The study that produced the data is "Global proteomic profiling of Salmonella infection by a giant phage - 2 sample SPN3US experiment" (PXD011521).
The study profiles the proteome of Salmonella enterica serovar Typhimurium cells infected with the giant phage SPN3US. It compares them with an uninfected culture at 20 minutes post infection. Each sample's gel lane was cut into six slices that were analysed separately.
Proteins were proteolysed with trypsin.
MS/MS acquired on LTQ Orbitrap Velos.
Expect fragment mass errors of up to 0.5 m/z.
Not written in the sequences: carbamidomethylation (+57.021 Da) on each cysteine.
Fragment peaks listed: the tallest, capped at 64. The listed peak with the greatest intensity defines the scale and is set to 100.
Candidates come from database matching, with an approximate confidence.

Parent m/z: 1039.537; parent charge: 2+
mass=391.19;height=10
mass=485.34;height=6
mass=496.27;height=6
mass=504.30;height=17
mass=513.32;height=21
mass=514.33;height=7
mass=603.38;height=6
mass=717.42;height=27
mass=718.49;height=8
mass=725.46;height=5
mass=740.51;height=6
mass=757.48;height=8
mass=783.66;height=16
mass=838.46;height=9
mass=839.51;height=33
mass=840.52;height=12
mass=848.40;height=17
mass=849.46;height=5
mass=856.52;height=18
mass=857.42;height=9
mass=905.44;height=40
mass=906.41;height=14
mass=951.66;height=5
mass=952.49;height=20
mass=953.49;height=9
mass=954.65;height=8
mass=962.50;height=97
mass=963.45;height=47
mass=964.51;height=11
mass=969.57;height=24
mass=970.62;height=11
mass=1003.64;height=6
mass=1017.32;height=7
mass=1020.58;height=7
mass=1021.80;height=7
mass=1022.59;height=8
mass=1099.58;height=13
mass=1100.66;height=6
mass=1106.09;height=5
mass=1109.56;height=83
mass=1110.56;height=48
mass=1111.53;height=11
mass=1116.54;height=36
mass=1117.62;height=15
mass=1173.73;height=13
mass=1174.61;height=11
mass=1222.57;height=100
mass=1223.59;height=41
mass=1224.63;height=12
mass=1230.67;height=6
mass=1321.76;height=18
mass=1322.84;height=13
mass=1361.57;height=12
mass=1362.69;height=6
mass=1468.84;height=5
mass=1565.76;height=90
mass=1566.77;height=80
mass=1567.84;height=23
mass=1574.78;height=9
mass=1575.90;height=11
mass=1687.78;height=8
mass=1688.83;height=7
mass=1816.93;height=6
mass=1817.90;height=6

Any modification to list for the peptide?
Negative.

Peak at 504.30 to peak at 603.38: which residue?
Gap: 99.08 | Match: valine (V) | Residue mass: 99.07

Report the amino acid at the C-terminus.
That is arginine (R).

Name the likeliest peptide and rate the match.
VANDLPFVLFGGMNVLESR [almost certain, 99%]

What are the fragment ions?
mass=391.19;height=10 y3
mass=485.34;height=6 a5
mass=496.27;height=6 b5-NH3
mass=504.30;height=17 y4
mass=513.32;height=21 b5
mass=514.33;height=7 b5+i
mass=603.38;height=6 y5
mass=717.42;height=27 y6
mass=718.49;height=8 y6+i
mass=725.46;height=5 unassigned
mass=740.51;height=6 b7-NH3
mass=757.48;height=8 b7
mass=783.66;height=16 y14²⁺
mass=838.46;height=9 b8-H2O
mass=839.51;height=33 b8-NH3
mass=840.52;height=12 b8-NH3+i
mass=848.40;height=17 y7
mass=849.46;height=5 y7+i
mass=856.52;height=18 b8
mass=857.42;height=9 b8+i
mass=905.44;height=40 y8
mass=906.41;height=14 y8+i
mass=951.66;height=5 b9-H2O
mass=952.49;height=20 b9-NH3
mass=953.49;height=9 b9-NH3+i
mass=954.65;height=8 unassigned
mass=962.50;height=97 y9
mass=963.45;height=47 y9+i
mass=964.51;height=11 unassigned
mass=969.57;height=24 b9
mass=970.62;height=11 b9+i
mass=1003.64;height=6 unassigned
mass=1017.32;height=7 unassigned
mass=1020.58;height=7 unassigned
mass=1021.80;height=7 unassigned
mass=1022.59;height=8 unassigned
mass=1099.58;height=13 b10-NH3
mass=1100.66;height=6 b10-NH3+i
mass=1106.09;height=5 unassigned
mass=1109.56;height=83 y10
mass=1110.56;height=48 y10+i
mass=1111.53;height=11 unassigned
mass=1116.54;height=36 b10
mass=1117.62;height=15 b10+i
mass=1173.73;height=13 b11
mass=1174.61;height=11 b11+i
mass=1222.57;height=100 y11
mass=1223.59;height=41 y11+i
mass=1224.63;height=12 unassigned
mass=1230.67;height=6 b12
mass=1321.76;height=18 y12
mass=1322.84;height=13 y12+i
mass=1361.57;height=12 b13
mass=1362.69;height=6 b13+i
mass=1468.84;height=5 y13
mass=1565.76;height=90 y14
mass=1566.77;height=80 y14+i
mass=1567.84;height=23 unassigned
mass=1574.78;height=9 b15
mass=1575.90;height=11 b15+i
mass=1687.78;height=8 b16
mass=1688.83;height=7 b16+i
mass=1816.93;height=6 b17
mass=1817.90;height=6 b17+i

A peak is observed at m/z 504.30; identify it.
m/z 504.30 is identified as y4, representing the last 4 residues (LESR), charge 1+.

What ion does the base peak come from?
The peak at m/z 1222.57 comes from y11, that is, the last 11 residues (LFGGMNVLESR), charge 1+.

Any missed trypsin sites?
None were missed.

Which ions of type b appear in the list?
b5, b7, b8, b9, b10, b11, b12, b13, b15, b16 and b17.